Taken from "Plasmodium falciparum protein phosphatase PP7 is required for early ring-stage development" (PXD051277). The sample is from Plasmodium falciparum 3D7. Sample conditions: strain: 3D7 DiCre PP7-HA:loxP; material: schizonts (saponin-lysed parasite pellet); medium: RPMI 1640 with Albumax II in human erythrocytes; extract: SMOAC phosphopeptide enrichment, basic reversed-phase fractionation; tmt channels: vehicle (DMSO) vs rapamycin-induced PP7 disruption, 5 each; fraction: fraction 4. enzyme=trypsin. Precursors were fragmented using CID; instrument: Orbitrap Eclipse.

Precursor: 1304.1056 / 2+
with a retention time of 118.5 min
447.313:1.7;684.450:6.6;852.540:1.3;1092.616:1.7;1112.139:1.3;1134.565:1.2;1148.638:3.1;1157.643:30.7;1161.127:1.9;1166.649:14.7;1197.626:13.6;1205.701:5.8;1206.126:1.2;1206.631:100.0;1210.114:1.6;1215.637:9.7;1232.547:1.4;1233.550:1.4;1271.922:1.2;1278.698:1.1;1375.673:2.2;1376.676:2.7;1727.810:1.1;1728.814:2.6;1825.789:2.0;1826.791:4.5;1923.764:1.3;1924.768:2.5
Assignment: [TMT6plex]-IILDS[Phospho]VS[Phospho]DK[TMT6plex]EC[Carbamidomethyl]S[Phospho]DAK[TMT6plex], fairly confident
Modified residues: a TMT 6/10/11-plex tag on the N-terminus, phosphorylation on S5, phosphorylation on S7, a TMT 6/10/11-plex tag on K9, carbamidomethylation on C11, phosphorylation on S12 and a TMT 6/10/11-plex tag on K15 | Monoisotopic mass: 2606.1962 Da | Bond coverage: 3 of 14 | Protein match: DNA mismatch repair protein (PF3D7_0505500, Q8I447) | Residues: 252-266 | Taxon: Plasmodium falciparum | Neutral mass: 2606.197 Da | Order not shown by the fragments: I1-D4, S5-D8, K9-D13, A14-K15
Marked peaks:
447.313	y2+
1375.673	y7+
1923.764	y11+
684.450	b4+
1232.547	b8+
1825.789	y11-H3PO4+
852.540	b6-H3PO4+
1134.565	b8-H3PO4+
1233.550	b8+ 13C
1376.676	y7+ 13C
1924.768	y11+ 13C